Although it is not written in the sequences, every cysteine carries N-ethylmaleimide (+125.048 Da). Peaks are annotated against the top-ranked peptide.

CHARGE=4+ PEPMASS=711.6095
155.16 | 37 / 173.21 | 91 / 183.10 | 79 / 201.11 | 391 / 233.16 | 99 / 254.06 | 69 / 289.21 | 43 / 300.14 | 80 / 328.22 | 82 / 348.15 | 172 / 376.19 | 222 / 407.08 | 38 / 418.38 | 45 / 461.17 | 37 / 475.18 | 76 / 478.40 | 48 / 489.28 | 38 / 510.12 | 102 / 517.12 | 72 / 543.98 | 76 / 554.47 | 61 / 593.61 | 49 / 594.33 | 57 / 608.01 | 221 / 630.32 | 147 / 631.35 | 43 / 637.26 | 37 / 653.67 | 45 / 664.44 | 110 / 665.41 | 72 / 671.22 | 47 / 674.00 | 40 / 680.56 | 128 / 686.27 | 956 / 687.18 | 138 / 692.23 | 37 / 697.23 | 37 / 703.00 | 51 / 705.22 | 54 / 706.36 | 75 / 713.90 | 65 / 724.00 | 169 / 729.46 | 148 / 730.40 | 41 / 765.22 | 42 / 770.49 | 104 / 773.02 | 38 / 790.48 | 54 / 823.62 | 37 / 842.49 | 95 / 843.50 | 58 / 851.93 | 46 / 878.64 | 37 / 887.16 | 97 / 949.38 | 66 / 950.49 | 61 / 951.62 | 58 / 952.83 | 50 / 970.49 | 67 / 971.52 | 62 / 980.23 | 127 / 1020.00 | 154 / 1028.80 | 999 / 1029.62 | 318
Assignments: y3 +GGR (289.21), y6 +LVE (630.32), y7 +V (729.46), y8 +I (842.49), y9 +Q (970.49), y16^2 (887.16), y18^2 +GE (980.23), y19^2 +P (1028.80), y19^3 (686.27), y20^3 +I (724.00), b2 +EA (201.11), b3 +V (300.14), b2-H2O (183.10), b4-H2O (510.12), y19-NH3^2 or y19-H2O^2 (1020.00), y6 13C (631.35), y8 13C (843.50)
First choice: EAVCFIPGEGHTLQEHQIVLVEGGR
ID confidence: 99%
Calculated monoisotopic mass: 2842.4072 Da
Error: +0.6 ppm
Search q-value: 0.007
Protein match: Small ribosomal subunit protein uS12m (MRPS12, O15235)
Position in protein: 90-114

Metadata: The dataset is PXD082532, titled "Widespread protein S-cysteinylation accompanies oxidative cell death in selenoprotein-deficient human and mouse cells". The study's record names Homo sapiens and Mus musculus. Sample conditions: extract: in-gel tryptic digest. Enzyme used for proteolysis: trypsin. The measurements used Orbitrap Fusion Lumos as the mass spectrometer and HCD for fragmentation. Fragment m/z values are accurate only to about 0.5.